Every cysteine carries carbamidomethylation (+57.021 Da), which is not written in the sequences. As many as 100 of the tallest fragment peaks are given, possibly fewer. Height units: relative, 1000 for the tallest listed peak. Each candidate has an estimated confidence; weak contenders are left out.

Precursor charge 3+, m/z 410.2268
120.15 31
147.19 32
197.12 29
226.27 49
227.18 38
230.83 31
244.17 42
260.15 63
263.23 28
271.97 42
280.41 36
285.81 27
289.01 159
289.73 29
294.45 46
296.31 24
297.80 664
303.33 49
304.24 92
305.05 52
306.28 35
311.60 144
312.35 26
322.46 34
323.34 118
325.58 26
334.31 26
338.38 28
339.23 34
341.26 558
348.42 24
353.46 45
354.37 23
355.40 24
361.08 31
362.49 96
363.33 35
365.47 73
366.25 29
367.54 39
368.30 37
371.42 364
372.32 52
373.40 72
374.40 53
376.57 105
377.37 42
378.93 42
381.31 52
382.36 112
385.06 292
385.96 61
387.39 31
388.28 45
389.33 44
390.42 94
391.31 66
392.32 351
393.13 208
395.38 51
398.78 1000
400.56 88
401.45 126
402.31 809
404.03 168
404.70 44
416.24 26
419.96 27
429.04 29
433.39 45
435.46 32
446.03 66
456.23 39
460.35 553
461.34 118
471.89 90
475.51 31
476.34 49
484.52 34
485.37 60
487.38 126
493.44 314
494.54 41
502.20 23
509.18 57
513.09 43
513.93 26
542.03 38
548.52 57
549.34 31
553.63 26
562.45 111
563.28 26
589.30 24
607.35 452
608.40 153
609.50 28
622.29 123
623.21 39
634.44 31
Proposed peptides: {"DQHQIFSIIK": "firm, 99%"}
Mods: none; Chemical formula: C56H89N15O16; Monoisotopic mass: 1227.6612 Da; Mass error: -2.1 ppm; Backbone bonds with an ion: 6 of 9; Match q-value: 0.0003; Precursor neutral mass: 1227.659 Da
Fragment matches:
imm(F)	120.15
y1	147.19
b2	244.17
y2	260.15
y5^2	304.24
b5^2	311.60
b6^2	385.06
y4	460.35
y4 iso1	461.34
y8^2	493.44
b4	509.18
y5	607.35
y5 iso1	608.40
b5	622.29
b5 iso1	623.21

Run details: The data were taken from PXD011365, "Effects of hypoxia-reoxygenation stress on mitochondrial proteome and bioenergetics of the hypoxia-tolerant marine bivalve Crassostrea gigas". Organism of origin: Magallana gigas. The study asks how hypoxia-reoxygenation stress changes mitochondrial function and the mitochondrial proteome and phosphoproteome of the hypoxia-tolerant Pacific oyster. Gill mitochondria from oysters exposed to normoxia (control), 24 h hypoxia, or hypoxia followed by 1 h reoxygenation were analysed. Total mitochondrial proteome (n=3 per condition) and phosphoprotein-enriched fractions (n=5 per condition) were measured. Sample details: material: gill mitochondria; extract: phosphoprotein-enriched mitochondrial proteins. Protease for the digest: trypsin. Fragment tolerance: 0.5 m/z.